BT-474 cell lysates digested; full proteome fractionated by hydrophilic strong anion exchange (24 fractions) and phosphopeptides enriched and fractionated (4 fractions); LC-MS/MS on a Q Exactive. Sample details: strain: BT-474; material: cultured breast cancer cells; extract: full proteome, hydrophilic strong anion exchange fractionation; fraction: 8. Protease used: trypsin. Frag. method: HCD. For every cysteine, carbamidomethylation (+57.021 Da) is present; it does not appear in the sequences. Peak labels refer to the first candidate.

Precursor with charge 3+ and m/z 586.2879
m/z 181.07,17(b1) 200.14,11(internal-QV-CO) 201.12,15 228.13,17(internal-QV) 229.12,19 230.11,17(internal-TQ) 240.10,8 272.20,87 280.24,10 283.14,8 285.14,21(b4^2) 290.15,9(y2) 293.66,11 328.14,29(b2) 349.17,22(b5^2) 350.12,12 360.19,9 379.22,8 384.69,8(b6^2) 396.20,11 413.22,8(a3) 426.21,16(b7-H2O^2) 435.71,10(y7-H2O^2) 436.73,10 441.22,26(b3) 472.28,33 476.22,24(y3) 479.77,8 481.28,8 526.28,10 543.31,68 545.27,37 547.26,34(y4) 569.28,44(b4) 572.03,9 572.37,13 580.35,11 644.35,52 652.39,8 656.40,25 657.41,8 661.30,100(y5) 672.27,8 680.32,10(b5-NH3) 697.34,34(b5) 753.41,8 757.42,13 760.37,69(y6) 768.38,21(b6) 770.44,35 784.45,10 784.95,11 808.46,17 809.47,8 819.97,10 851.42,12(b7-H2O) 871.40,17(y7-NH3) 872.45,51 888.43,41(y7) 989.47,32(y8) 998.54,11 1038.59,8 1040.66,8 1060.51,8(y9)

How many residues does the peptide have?
It has 14 residues.

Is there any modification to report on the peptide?
Yes. On the peptide: carbamylation on the N-terminus.

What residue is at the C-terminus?
Arginine [R].

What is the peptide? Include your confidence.
[Carbamyl]-HFLQQATQVNAWDR
Confidence: 99%